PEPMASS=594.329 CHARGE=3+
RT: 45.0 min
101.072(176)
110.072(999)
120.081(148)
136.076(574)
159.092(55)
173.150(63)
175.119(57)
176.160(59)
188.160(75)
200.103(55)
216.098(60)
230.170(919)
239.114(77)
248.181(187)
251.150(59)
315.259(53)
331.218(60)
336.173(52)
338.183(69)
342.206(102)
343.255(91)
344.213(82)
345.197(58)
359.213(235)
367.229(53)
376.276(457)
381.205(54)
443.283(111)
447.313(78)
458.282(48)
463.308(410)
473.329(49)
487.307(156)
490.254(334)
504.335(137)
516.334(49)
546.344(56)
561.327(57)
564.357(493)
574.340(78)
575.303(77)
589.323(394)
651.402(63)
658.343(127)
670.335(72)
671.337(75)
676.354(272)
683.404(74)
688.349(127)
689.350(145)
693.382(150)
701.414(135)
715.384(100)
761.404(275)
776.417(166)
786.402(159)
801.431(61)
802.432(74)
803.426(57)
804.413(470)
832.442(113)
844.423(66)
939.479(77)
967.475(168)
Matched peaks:
376.276  y1
463.308  y2
564.357  y3
701.414  y4
359.213  b1
490.254  b2
589.323  b3
676.354  b4
804.413  b5
967.475  b6
546.344  y3-H2O
683.404  y4-H2O
342.206  y4-H2O++
658.343  b4-H2O
786.402  b5-H2O
331.218  a1
561.327  a3
776.417  a5
939.479  a6
216.098  internal-SQ
239.114  internal-HT
251.150  internal-LH
101.072  imm Q
110.072  imm H
136.076  imm Y
230.170  intact tag
Peptide: (+229.16)-EMVSQYLHTSK(+229.16) (0.99)
Chemical formula: C73[13C]8H131N17[15N]2O23S
Theoretical neutral mass: 1779.9595 Da
Bond coverage: 10 of 10
Protein: Protein diaphanous homolog 1 (Diaph1, O08808)
Residues: 114-124
Neutral mass: 1779.965 Da

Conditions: The sample is from Mus musculus. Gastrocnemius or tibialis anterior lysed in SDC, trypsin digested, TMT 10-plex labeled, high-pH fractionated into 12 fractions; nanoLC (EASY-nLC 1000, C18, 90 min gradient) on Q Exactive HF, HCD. Experimental condition: material: skeletal muscle. enzyme=trypsin. Analysis was carried out on Q Exactive HF.